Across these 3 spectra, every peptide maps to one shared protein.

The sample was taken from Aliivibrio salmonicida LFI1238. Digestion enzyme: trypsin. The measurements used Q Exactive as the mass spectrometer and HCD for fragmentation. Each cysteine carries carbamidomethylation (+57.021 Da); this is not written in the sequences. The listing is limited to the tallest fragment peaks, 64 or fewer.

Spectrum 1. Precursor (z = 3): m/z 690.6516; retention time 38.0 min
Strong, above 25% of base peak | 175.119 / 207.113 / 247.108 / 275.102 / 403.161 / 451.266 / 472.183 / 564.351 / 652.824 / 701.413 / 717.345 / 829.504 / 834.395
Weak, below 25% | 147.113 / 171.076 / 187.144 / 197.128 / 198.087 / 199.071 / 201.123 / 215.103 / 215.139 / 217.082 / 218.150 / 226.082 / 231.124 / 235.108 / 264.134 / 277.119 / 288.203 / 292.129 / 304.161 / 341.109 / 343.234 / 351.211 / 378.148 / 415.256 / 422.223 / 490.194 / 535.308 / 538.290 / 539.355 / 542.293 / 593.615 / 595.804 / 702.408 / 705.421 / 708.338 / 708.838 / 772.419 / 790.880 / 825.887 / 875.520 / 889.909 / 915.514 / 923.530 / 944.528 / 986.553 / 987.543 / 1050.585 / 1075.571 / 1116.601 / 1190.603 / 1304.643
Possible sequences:
  (pyro)-QYQSFENDMDKHIYLR | high
Fragment assignments: y1 = 175.119, y2 = 288.203, y3 = 451.266, y4 = 564.351, y5 = 701.413, y5(2+) = 351.211, y6 = 829.504, y6(2+) = 415.256, y7 = 944.528, y8 = 1075.571, y8(2+) = 538.290, y9 = 1190.603, y9(2+) = 595.804, y10 = 1304.643, y10(2+) = 652.824, y11(2+) = 717.345, y12(2+) = 790.880, y13(2+) = 834.395, b2 = 275.102, b3 = 403.161, b4 = 490.194, y11-H2O(2+) = 708.338, y11-NH3(2+) = 708.838, y13-NH3(2+) = 825.887, y14-NH3(2+) = 889.909, b4-H2O = 472.183, a2 = 247.108, SF-CO internal = 207.113, SF internal = 235.108, YQ-CO internal = 264.134, FE internal = 277.119, YQ internal = 292.129

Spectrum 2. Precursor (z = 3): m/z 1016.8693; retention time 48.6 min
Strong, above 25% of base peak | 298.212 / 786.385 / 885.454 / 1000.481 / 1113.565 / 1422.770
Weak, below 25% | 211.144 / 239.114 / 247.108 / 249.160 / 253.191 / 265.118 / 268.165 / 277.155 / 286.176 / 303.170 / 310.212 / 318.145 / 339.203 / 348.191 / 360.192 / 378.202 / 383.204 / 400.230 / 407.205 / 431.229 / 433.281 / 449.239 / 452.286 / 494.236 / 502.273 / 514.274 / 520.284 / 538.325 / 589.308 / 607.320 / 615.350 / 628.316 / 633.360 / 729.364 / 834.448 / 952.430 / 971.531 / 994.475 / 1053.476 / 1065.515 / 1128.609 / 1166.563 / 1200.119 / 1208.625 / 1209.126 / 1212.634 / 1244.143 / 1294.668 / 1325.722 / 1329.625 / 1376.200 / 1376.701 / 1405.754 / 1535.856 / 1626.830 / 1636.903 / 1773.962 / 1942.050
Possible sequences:
  LALYTACGGISPAHTLPIVLDVGTNNPQR | high
Fragment assignments: y3 = 400.230, y4 = 514.274, y5 = 628.316, y6 = 729.364, y7 = 786.385, y8 = 885.454, y9 = 1000.481, y10 = 1113.565, y11 = 1212.634, y12 = 1325.722, y13 = 1422.770, y14 = 1535.856, y15 = 1636.903, y16 = 1773.962, y18 = 1942.050, y18(2+) = 971.531, y22(2+) = 1128.609, y23(2+) = 1208.625, y24(2+) = 1244.143, y25(2+) = 1294.668, y26(2+) = 1376.200, b3 = 298.212, b6 = 633.360, b16 = 1626.830, y3-NH3 = 383.204, y13-NH3 = 1405.754, y23-NH3(2+) = 1200.119, b6-H2O = 615.350, LP internal = 211.144, HT internal = 239.114, YT-H2O internal = 247.108, LY-CO internal = 249.160, YT internal = 265.118, LY internal = 277.155, PIV internal = 310.212, ALY internal = 348.191, LYT-H2O internal = 360.192, LYT internal = 378.202, PAHT internal = 407.205, ALYT internal = 449.239, PAHTL internal = 520.284, PIVLD internal = 538.325, y23(2+) isotope = 1209.126, y26(2+) isotope = 1376.701

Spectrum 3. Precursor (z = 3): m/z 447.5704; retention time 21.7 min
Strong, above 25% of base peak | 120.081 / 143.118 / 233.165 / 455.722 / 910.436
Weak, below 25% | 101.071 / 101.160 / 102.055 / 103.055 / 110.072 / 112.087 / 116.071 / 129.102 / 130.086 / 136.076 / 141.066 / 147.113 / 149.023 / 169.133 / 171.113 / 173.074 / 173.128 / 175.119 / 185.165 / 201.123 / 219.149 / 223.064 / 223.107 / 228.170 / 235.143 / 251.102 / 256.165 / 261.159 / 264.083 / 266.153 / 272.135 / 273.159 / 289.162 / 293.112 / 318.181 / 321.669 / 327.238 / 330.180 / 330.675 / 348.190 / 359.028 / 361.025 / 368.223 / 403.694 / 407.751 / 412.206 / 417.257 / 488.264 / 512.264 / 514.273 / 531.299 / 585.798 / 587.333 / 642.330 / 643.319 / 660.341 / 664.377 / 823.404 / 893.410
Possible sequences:
  GLFISYENKNR | high
Fragment assignments: y1 = 175.119, y2 = 289.162, y3 = 417.257, y4 = 531.299, y4(2+) = 266.153, y5 = 660.341, y5(2+) = 330.675, y6 = 823.404, y6(2+) = 412.206, y7 = 910.436, y7(2+) = 455.722, y8(2+) = 512.264, y9(2+) = 585.798, b2 = 171.113, b3 = 318.181, y2-NH3 = 272.135, y4-NH3 = 514.273, y5-NH3 = 643.319, y5-H2O(2+) = 321.669, y6-NH3(2+) = 403.694, y7-NH3 = 893.410, a2 = 143.118, IS-CO internal = 173.128, IS internal = 201.123, SY-CO internal = 223.107, LF-CO internal = 233.165, SY internal = 251.102, LF internal = 261.159, YE internal = 293.112, FIS-H2O internal = 330.180, FIS internal = 348.190, Imm-E = 102.055, Imm-R-NH3 = 112.087, Imm-F = 120.081, Imm-Y = 136.076

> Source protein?
NAD-dependent malic enzyme (maeA, B6EK11).

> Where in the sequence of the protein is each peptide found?
QYQSFENDMDKHIYLR (60-75), GLFISYENKNR (121-131), LALYTACGGISPAHTLPIVLDVGTNNPQR (173-201).

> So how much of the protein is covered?
56 of 562 residues covered (10%).